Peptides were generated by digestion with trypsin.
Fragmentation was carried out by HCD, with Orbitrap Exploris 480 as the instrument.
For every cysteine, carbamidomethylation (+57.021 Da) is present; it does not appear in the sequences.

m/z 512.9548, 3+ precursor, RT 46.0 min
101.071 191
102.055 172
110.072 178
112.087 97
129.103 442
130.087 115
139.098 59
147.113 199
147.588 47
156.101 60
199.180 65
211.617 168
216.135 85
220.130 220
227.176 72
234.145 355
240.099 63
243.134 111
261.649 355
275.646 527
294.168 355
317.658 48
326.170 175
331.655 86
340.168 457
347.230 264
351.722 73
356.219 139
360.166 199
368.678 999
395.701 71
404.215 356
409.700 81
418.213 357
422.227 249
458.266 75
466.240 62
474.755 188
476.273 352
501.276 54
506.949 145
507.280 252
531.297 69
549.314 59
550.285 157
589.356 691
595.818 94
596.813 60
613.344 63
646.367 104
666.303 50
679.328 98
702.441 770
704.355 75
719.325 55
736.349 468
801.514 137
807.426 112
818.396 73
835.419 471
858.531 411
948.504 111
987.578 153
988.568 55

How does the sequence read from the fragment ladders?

Precursor (3+) at m/z 512.9548: neutral mass 1535.843 Da.

y ladder (C-terminus first), start = water + proton (19.018):
y1 147.113: +128.095 = K
y2 234.145: +87.032 = S
y3 347.230: +113.085 = L/I
y4 476.273: +129.043 = E
y5 589.356: +113.083 = L/I
y6 702.441: +113.085 = L/I
y7 801.514: +99.073 = V
y8 858.531: +57.017 = G
y9 987.578: +129.047 = E
Spacing between the final y ion and MH+: 549.27 = unidentified residues

b ions: N-terminus first, starting mass one proton (1.007):
b2 294.168: +293.161 = maybe H + R; order not shown
b3 422.227: +128.059 = Q
b4 550.285: +128.058 = Q
b5 679.328: +129.043 = E
b6 736.349: +57.021 = G
b7 835.419: +99.070 = V
b8 948.504: +113.085 = L/I

Combined: [gap 293.161]QQEGVLLELSK. These steps give only the mass of each gap. L = Leu or Ile.

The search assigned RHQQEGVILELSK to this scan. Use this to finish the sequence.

RH accounts for the 293.161 gap (calc. 293.160).
Its calculated mass is 1535.842 Da, and the precursor gives 1535.843.

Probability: 99%
Ions assigned:
- immonium Q, 101.071
- immonium E, 102.055
- immonium H, 110.072
- immonium R-NH3, 112.087
- y1-H2O, 129.103
- y1-NH3, 130.087
- y1, 147.113
- b2++, 147.588
- IL-CO internal, 199.180
- b3++, 211.617
- y2-H2O, 216.135
- IL internal, 227.176
- y2, 234.145
- LE internal, 243.134
- b4++, 275.646
- b2, 294.168
- b5-NH3++, 331.655
- b5++, 340.168
- y3, 347.230
- y6++, 351.722
- ILE internal, 356.219
- b6-NH3++, 360.166
- b6++, 368.678
- b3-H2O, 404.215
- b7-NH3++, 409.700
- b7++, 418.213
- b3, 422.227
- y4-H2O, 458.266
- b8-NH3++, 466.240
- b8++, 474.755
- y4, 476.273
- precursor-H2O+++, 506.949
- precursor-NH3+++, 507.280
- b9++, 531.297
- y10-H2O++, 549.314
- b4, 550.285
- y5, 589.356
- b10++, 595.818
- y11-H2O++, 613.344
- b5, 679.328
- y6, 702.441
- b6-NH3, 719.325
- b6, 736.349
- y7, 801.514
- a7, 807.426
- b7-NH3, 818.396
- b7, 835.419
- y8, 858.531
- b8, 948.504
- y9, 987.578